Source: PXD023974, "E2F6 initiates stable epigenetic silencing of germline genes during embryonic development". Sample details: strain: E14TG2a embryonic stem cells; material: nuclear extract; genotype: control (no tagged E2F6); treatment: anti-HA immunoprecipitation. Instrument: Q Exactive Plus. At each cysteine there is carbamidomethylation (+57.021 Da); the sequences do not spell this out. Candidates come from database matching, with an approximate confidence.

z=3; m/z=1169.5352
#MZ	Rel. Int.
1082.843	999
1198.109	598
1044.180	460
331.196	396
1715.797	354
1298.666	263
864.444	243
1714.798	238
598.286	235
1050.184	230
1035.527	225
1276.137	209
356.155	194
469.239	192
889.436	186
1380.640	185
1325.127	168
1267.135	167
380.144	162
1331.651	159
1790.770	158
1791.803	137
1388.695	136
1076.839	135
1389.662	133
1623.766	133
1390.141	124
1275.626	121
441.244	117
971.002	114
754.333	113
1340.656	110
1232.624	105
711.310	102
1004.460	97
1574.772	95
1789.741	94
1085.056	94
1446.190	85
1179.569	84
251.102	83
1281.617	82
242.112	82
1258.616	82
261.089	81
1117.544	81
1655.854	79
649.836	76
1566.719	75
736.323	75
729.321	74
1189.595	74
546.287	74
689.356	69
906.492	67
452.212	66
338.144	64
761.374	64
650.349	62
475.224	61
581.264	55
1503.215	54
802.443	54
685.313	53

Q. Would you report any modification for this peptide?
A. Yes, as follows: phosphorylation on S10.

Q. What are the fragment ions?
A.
- int(PGS), 242.11
- b2, 261.09
- y3, 331.20
- int(PGSN), 356.16
- y4-H2O, 441.24
- int(PGSNI), 469.24
- y5, 546.29
- int(PGSNIE), 598.29
- b7-H2O, 711.31
- b7, 729.32
- y7, 761.37
- y8, 889.44
- y17++, 906.49
- y18++, 971.00
- y9, 1004.46
- y19++, 1035.53
- y30+++, 1082.84
- y20++, 1085.06
- y10, 1117.54
- y22-NH3++, 1189.60
- y22++, 1198.11
- y23-H3PO4++, 1232.62
- y12, 1275.63
- y24-H3PO4++, 1276.14
- y23++, 1281.62
- y24++, 1325.13
- y25-H3PO4++, 1340.66
- y25-H2O++, 1380.64
- y13, 1388.70
- y25++, 1389.66
- y25++ isotope, 1390.14
- y26++, 1446.19
- y27++, 1503.22
- y29-NH3++, 1566.72
- y30-H3PO4++, 1574.77
- y30++, 1623.77
- y16, 1655.85

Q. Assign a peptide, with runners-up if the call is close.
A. EMPGSNIESS(ph)PEVEERPAVLSALDQSQSQPSK
How sure: very high, 98%